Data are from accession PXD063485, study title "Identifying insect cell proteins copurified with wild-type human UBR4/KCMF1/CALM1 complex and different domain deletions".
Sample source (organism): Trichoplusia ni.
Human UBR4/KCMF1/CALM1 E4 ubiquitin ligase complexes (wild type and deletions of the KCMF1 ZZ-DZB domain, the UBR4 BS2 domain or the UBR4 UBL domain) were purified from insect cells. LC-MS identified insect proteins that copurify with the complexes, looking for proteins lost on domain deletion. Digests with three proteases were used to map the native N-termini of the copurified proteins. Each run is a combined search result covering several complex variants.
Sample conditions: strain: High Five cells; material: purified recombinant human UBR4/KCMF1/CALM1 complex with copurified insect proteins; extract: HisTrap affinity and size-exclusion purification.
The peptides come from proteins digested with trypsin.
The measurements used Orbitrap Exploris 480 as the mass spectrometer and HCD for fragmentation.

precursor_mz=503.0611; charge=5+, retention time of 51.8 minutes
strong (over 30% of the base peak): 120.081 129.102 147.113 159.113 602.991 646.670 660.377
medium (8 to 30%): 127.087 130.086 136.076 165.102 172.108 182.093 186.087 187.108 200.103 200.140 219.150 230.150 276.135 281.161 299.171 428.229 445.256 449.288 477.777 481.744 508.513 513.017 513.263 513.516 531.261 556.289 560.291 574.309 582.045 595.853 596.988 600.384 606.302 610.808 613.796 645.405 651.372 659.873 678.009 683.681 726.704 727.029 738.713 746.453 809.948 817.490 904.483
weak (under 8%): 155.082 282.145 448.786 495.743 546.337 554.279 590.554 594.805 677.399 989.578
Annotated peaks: 120.081 imm(F); 602.991 y16(3+); 646.670 y17(3+); 129.102 y1-18; 147.113 y1; 817.490 y8; 746.453 y7; 130.086 y1-17; 645.405 y6; 281.161 b3-18; 187.108 y2-17; 299.171 b3; 477.777 y9(2+); 182.093 b2-18; 172.108 a2; 428.229 b4-18; 556.289 b5-18; 809.948 y14(2+); 200.103 b2; 276.135 internal FQ; 282.145 b3-17; 546.337 y5
Peptide: QAVFQMSTEHRELHATVSRVGK
Confidence: almost certain
Other candidates: none
Modifications: none; Elemental formula: C107H175N35O33S; Bond coverage: 11 of 21; Observed mass: 2510.269 Da; Order taken from the database: Q1-A2, F4-Q5, S7-T8, E9-L13, S18-G21